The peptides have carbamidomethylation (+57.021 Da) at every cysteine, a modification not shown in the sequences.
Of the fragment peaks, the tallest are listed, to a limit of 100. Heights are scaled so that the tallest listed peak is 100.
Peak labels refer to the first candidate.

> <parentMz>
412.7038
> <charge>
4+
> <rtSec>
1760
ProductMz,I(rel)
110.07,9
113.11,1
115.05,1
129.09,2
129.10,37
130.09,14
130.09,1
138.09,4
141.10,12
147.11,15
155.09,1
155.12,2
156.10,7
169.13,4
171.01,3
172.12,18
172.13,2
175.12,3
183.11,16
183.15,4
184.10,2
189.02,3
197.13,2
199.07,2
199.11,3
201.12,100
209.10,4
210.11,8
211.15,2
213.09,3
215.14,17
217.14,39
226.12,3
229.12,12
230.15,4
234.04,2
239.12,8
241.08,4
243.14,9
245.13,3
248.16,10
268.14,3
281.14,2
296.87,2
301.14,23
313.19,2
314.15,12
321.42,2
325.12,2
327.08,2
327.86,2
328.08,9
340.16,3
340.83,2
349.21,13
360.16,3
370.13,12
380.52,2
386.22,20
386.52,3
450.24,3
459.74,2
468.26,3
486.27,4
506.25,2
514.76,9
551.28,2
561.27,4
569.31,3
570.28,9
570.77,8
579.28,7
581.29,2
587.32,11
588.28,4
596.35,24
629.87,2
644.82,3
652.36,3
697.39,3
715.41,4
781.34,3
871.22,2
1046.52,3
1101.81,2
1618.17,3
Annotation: {"147.11": "y1 +K", "248.16": "y2 +T", "349.21": "y3 +T", "486.27": "y4 +H", "587.32": "y5 +T", "715.41": "y6 +K", "1046.52": "y9 +ESD", "588.28": "y10++ +E", "229.12": "b2 +DL", "360.16": "b3 +M", "129.10": "y1-H2O", "130.09": "y1-NH3", "230.15": "y2-H2O", "468.26": "y4-H2O", "569.31": "y5-H2O", "514.76": "y9-H2O++", "579.28": "y10-H2O++", "201.12": "a2", "340.16": "internal THT", "110.07": "immonium H"}
Leading candidate: DLMLEESDKTHTTK
Estimated confidence: secure
PTMs: none
Molecular formula: C68H114N18O27S
Calculated monoisotopic mass: 1646.7822 Da
Precursor mass error: +2.4 ppm
Source protein: DnaJ homolog subfamily C member 12 (DNAJC12, Q9UKB3)
Location: 110-123

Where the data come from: organism=Homo sapiens. The peptides result from digestion with trypsin. Which fragmentation method? HCD.